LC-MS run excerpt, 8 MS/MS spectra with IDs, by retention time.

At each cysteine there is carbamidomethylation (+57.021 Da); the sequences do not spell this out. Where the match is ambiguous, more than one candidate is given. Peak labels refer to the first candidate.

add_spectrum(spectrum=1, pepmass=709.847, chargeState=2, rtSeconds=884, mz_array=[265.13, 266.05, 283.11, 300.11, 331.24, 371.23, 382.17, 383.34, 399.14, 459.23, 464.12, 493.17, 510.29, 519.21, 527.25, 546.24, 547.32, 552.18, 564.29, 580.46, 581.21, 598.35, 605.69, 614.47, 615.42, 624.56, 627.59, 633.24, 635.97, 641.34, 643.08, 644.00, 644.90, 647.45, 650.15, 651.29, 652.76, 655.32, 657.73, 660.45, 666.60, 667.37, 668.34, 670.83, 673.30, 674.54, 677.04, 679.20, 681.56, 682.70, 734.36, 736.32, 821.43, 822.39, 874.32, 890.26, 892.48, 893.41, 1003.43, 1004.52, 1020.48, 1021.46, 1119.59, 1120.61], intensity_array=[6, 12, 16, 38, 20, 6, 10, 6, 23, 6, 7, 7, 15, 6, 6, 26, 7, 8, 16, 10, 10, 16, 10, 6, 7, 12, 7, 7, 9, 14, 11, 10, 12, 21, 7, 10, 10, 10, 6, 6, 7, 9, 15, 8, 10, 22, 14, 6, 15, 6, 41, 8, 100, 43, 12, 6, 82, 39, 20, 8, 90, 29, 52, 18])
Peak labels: y3 +SPK = 331.24 | y4 +Q = 459.23 | y5 +S = 546.24 | y6 +T = 647.45 | y7 +S = 734.36 | y8 +S = 821.43 | y9 +A = 892.48 | y10 +Q = 1020.48 | y11 +V = 1119.59 | y12^2+ +Q = 624.56 | y13^2+ +G = 652.76 | b3 +NGQ = 300.11 | b4 +V = 399.14 | b5 +Q = 527.25 | b6 +A = 598.35 | y12-H2O^2+ = 615.42 | b3-NH3 = 283.11 | b4-NH3 = 382.17 | b5-NH3 = 510.29 | b6-NH3 = 581.21 | b7-H2O = 667.37 | b7-NH3 = 668.34 | a4 = 371.23 | y5 M+1 = 547.32 | y8 M+1 = 822.39 | y9 M+1 = 893.41 | y10 M+1 = 1021.46 | y11 M+1 = 1120.61
Peptide: NGQVQASSTSQSPK
Match confidence: 0.99
Elemental formula: C56H95N19O24 | Calculated mass: 1417.6797 Da | From protein: Protein P102 (mhp272, Q601D0) | Observed mass: 1417.679 Da | Order not shown by the fragments: S12-K14

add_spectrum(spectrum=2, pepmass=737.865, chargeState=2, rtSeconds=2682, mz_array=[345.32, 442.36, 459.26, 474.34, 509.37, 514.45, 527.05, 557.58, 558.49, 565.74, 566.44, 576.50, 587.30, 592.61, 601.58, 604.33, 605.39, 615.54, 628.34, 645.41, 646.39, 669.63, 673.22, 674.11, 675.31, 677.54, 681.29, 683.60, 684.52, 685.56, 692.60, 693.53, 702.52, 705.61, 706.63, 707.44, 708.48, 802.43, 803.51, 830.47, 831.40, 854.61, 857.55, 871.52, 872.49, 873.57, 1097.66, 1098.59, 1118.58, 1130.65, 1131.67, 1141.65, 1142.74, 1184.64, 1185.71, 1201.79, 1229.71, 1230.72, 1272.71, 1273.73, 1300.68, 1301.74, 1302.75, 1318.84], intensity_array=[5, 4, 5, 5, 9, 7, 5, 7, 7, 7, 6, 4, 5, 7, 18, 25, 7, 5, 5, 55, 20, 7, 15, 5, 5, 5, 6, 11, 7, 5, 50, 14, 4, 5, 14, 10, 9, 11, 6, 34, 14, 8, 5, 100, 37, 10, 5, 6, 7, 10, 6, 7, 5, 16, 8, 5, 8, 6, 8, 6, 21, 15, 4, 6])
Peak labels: y3 +VAR = 345.32 | y4 +N = 459.26 | y5 +W = 645.41 | y7 +PE = 871.52 | y8^2+ +R = 514.45 | y10^2+ +SS = 601.58 | b5 = 604.33 | b7 +PE = 830.47 | b9 +WN = 1130.65 | b10 +V = 1229.71 | b11 +A = 1300.68 | y4-NH3 = 442.36 | y5-NH3 = 628.34 | y9-NH3 = 1097.66 | y10-NH3 = 1184.64 | b5-NH3 = 587.30 | a5 = 576.50 | a7 = 802.43 | a11 = 1272.71 | b5 M+1 = 605.39 | y5 M+1 = 646.39 | b7 M+1 = 831.40 | y7 M+1 = 872.49 | b9 M+1 = 1131.67 | y10-NH3 M+1 = 1185.71 | b10 M+1 = 1230.72 | b11 M+1 = 1301.74
Peptide: ICSSRPEWNVAR
Match confidence: 0.99
Elemental formula: C62H99N21O19S | Calculated mass: 1473.7147 Da | From protein: Phosphopentomutase (DeoB, Q601I1) | Observed mass: 1473.715 Da | Order not shown by the fragments: I1-C2, P6-E7

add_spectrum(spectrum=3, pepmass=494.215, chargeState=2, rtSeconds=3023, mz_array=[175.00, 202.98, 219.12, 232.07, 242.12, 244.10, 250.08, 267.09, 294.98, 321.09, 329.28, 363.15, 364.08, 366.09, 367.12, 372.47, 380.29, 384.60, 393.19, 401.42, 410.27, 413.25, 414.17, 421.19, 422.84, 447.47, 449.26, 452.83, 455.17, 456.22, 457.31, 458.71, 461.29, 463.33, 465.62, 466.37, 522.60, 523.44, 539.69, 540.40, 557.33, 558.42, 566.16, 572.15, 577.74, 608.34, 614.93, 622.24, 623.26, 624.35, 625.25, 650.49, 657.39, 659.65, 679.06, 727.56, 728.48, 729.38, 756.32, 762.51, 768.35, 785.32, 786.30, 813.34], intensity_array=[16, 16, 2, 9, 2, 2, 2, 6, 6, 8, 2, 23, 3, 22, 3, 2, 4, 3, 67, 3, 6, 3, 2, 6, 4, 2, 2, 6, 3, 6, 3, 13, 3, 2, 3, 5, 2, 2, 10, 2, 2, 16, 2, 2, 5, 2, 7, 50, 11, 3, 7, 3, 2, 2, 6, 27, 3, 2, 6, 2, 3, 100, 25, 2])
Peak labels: y2 +GR = 232.07 | y3 +M = 363.15 | y5 +MQ = 622.24 | y6 +Y = 785.32 | y6^2+ = 393.19 | y7^2+ +M = 458.71 | b2 +AM = 202.98 | b3 +Y = 366.09 | b5 +MQ = 625.25 | b6 +M = 756.32 | y6-NH3 = 768.35 | y1 or a2 = 175.00 | y3 M+1 = 364.08 | b3 M+1 = 367.12 | y5 M+1 = 623.26 | y6 M+1 = 786.30
Peptide: AMYMQMGR
Match confidence: 0.99
Elemental formula: C40H66N12O11S3 | Calculated mass: 986.4136 Da | From protein: YneF family protein (mhp614, Q5ZZU3) | Observed mass: 986.415 Da | Order not shown by the fragments: M4-Q5, G7-R8

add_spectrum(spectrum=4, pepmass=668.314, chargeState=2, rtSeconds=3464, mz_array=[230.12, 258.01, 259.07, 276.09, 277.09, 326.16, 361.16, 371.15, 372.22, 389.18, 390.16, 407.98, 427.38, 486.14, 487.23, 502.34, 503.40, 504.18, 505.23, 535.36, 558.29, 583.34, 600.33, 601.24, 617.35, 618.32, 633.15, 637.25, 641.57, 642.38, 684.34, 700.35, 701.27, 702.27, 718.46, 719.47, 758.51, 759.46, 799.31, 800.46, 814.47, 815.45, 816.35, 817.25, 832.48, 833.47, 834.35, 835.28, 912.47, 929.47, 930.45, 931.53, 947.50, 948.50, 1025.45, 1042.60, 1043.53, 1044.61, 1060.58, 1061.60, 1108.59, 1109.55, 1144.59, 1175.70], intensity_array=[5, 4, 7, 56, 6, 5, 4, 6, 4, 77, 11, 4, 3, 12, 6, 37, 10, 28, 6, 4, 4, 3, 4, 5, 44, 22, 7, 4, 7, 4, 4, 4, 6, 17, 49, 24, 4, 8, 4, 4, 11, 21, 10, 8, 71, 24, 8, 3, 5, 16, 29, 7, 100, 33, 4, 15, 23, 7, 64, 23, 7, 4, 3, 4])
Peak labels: y4 = 502.34 | y5 +D = 617.35 | y6 +T = 718.46 | y7 +N = 832.48 | y8 +D = 947.50 | y9 +L = 1060.58 | y10 +D = 1175.70 | b4 = 504.18 | b7 +NTD = 834.35 | y6-H2O = 700.35 | y7-H2O = 814.47 | y7-NH3 = 815.45 | y9-H2O = 1042.60 | b2-H2O = 258.01 | b3-H2O = 371.15 | b4-H2O = 486.14 | b5-NH3 = 601.24 | b6-H2O = 701.27 | b6-NH3 = 702.27 | b10-NH3 = 1144.59 | a3 = 361.16 | b2 or y2 = 276.09 | b3 or y3 = 389.18 | y8-H2O or b8-H2O = 929.47 | y8-NH3 or b8-NH3 = 930.45 | y9-NH3 or b9-NH3 = 1043.53 | y4 M+1 = 503.40 | b4 M+1 = 505.23 | y6 M+1 = 719.47 | y7 M+1 = 833.47 | b7 M+1 = 835.28 | y8 M+1 = 948.50 | y9 M+1 = 1061.60
Peptide: CDLDNTDLITR
Match confidence: 0.99
Elemental formula: C53H90N16O22S | Calculated mass: 1334.6136 Da | From protein: Adenylate kinase (adk, Q601J4) | Observed mass: 1334.613 Da | Order not shown by the fragments: L8-R11

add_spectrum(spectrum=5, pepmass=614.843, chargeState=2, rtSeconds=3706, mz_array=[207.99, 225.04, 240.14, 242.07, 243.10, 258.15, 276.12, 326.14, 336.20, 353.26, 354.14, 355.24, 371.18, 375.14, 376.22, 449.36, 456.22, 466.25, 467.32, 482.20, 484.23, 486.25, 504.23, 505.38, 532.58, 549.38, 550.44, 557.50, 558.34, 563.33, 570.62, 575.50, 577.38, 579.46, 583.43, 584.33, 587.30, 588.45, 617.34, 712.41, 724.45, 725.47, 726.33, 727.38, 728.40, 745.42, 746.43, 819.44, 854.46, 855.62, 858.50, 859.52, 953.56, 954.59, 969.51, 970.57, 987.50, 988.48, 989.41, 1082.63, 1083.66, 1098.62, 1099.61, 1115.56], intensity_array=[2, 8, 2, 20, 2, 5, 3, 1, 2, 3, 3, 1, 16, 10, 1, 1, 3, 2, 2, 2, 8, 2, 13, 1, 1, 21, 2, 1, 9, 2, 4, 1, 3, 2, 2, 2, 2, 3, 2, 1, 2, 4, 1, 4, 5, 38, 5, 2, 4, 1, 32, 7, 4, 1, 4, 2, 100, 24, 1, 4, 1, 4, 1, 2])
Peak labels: y2 +EK = 276.12 | y3 +V = 375.14 | y4 +E = 504.23 | y5 +L = 617.34 | y6 +Q = 745.42 | y7 +I = 858.50 | y8 +E = 987.50 | y9^2+ +Q = 558.34 | b2 +LQ = 242.07 | b3 +E = 371.18 | b4 +I = 484.23 | b6 +QL = 725.47 | b7 +E = 854.46 | b8 +V = 953.56 | b9 +E = 1082.63 | y2-H2O = 258.15 | y4-H2O = 486.25 | y6-H2O = 727.38 | y6-NH3 = 728.40 | y8-H2O = 969.51 | y9-NH3 = 1098.62 | y9-H2O^2+ = 549.38 | b2-NH3 = 225.04 | b3-H2O = 353.26 | b3-NH3 = 354.14 | a4 = 456.22 | a5 = 584.33 | y3 M+1 = 376.22 | y4 M+1 = 505.38 | b6 M+1 = 726.33 | y6 M+1 = 746.43 | b7 M+1 = 855.62 | y7 M+1 = 859.52 | b8 M+1 = 954.59 | y8 M+1 = 988.48 | b9 M+1 = 1083.66 | y9-NH3 M+1 = 1099.61
Peptide: LQEIQLEVEK
Match confidence: 0.99
Elemental formula: C54H93N13O19 | Calculated mass: 1227.6711 Da | From protein: Elongation factor Ts (tsf, Q601Z2) | Observed mass: 1227.671 Da | Order not shown by the fragments: none

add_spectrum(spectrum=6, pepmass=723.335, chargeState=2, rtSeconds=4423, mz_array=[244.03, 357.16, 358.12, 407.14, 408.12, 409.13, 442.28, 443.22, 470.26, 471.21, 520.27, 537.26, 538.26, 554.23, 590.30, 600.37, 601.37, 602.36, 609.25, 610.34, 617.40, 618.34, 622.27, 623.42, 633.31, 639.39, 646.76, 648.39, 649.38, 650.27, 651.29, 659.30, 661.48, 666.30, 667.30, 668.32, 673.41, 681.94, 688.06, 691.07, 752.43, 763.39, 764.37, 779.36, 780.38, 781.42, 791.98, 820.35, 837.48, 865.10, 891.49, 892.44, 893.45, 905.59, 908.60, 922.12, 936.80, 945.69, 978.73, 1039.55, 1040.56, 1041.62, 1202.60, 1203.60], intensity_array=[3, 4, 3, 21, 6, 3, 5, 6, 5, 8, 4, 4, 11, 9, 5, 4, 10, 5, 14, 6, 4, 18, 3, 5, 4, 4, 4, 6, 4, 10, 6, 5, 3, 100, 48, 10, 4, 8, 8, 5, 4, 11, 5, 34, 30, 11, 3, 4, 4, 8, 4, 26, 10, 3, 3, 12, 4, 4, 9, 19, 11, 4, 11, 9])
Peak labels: y3 +M[Oxidation]DK = 409.13 | y4 +E = 538.26 | y5 +A = 609.25 | y6 +G = 666.30 | y7 +I = 779.36 | y8 +L = 892.44 | y9 +F = 1039.55 | y10 +Y = 1202.60 | b3 +NEY = 407.14 | b4 +F = 554.23 | b7 +LIG = 837.48 | b4-NH3 = 537.26 | b5-NH3 = 650.27 | b6-NH3 = 763.39 | b7-NH3 = 820.35 | b8-NH3 = 891.49 | a5 = 639.39 | a6 = 752.43 | b3 M+1 = 408.12 | y5 M+1 = 610.34 | b6-NH3 M+1 = 764.37 | y8 M+1 = 893.45 | y9 M+1 = 1040.56 | y10 M+1 = 1203.60
Peptide: NEYFLIGAEM[Oxidation]DK
Match confidence: 0.99
Elemental formula: C64H96N14O22S | Calculated mass: 1444.6544 Da | From protein: AB hydrolase-1 domain-containing protein (mhp126, Q601S5) | Observed mass: 1444.655 Da | Order not shown by the fragments: N1-E2, M10-K12

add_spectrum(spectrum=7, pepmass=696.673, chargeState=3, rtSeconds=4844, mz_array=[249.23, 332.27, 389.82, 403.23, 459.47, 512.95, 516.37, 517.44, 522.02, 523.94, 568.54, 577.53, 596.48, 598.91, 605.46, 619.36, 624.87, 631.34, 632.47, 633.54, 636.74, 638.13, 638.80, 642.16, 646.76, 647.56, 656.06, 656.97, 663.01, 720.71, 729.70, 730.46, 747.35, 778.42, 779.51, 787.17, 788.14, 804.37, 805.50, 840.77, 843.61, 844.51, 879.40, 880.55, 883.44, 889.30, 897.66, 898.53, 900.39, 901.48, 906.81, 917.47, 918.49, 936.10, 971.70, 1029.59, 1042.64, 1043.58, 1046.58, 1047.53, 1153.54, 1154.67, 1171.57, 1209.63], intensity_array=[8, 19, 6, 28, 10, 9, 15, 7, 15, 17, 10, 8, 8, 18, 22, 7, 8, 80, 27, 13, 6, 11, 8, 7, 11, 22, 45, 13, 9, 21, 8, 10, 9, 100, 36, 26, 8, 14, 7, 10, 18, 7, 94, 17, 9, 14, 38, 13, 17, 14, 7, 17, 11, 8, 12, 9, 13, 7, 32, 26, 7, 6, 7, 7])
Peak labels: y3 +NAK = 332.27 | y4 +A = 403.23 | y5 +I = 516.37 | y6 +D = 631.34 | y7 +F = 778.42 | y7^2+ = 389.82 | y8 +T = 879.40 | y9 +Y = 1042.64 | y9^2+ = 522.02 | y10 +E = 1171.57 | b5 = 619.36 | b6 +Q = 747.35 | b7 +G = 804.37 | b8 +I = 917.47 | b9 +E = 1046.58 | b9^2+ = 523.94 | b10 +Y = 1209.63 | b10^2+ = 605.46 | b11^2+ +T = 656.06 | b13^2+ +FD = 787.17 | b14^2+ +I = 843.61 | b16^2+ +AN = 936.10 | b17^2+ +A = 971.70 | y9-H2O^2+ = 512.95 | y10-H2O = 1153.54 | y16-H2O^2+ = 897.66 | b8-NH3 = 900.39 | b10-H2O^2+ = 596.48 | b11-H2O^2+ = 646.76 | a2 = 249.23 | y5 M+1 = 517.44 | y6 M+1 = 632.47 | y7 M+1 = 779.51 | b7 M+1 = 805.50 | y8 M+1 = 880.55 | b8 M+1 = 918.49 | y9 M+1 = 1043.58 | b9 M+1 = 1047.53 | y10-H2O M+1 = 1154.67
Peptide: YINNNQGIEYTFDIANAK
Match confidence: 0.99
Elemental formula: C93H138N24O31 | Calculated mass: 2086.9960 Da | From protein: P146 adhesin like-protein, p97 paralog (p146, Q5ZZM3) | Observed mass: 2086.997 Da | Order not shown by the fragments: Y1-N5

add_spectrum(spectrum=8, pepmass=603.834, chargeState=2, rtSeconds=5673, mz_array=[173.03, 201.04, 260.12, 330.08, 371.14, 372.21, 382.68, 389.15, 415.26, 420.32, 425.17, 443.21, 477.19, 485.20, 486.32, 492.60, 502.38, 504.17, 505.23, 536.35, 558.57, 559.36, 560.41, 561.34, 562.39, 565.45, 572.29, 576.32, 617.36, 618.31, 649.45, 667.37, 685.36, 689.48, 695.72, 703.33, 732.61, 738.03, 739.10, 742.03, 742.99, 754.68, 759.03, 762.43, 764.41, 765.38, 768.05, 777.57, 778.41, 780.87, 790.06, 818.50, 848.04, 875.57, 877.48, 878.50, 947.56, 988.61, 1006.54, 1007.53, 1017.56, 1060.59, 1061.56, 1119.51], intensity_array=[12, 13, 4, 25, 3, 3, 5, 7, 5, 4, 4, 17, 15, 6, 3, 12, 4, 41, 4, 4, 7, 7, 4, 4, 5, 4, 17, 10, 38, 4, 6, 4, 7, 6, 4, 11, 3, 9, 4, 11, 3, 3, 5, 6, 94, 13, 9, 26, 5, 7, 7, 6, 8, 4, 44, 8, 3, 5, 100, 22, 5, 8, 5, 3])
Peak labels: y2 +IK = 260.12 | y3 +E = 389.15 | y4 +D = 504.17 | y5 +L = 617.36 | y6 +F = 764.41 | y6^2+ = 382.68 | y7 +I = 877.48 | y8 +E = 1006.54 | y9 +I = 1119.51 | b2 +SI = 201.04 | b3 +E = 330.08 | b4 +I = 443.21 | b6 +FL = 703.33 | b7 +D = 818.50 | b8 +E = 947.56 | b9 +I = 1060.59 | y3-H2O = 371.14 | y3-NH3 = 372.21 | b4-H2O = 425.17 | b5-H2O = 572.29 | b6-H2O = 685.36 | a2 = 173.03 | a4 = 415.26 | y4 M+1 = 505.23 | y5 M+1 = 618.31 | y6 M+1 = 765.38 | y7 M+1 = 878.50 | y8 M+1 = 1007.53 | b9 M+1 = 1061.56
Peptide: SIEIFLDEIK
Match confidence: 0.99
Elemental formula: C56H91N11O18 | Calculated mass: 1205.6544 Da | From protein: Arginine--tRNA ligase (argS, Q602D8) | Observed mass: 1205.653 Da | Order not shown by the fragments: none

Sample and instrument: Species listed for the study: Mesomycoplasma hyopneumoniae 232 and Mycoplasma feriruminatoris. The sample: strain: 232; material: cells; medium: Hayflick medium without glucose with 0.5% sodium pyruvate; time: 48 h growth. For digestion, trypsin was used. Acquired on LTQ Orbitrap Velos with CID. MS2 resolution: low (0.5 m/z tolerance).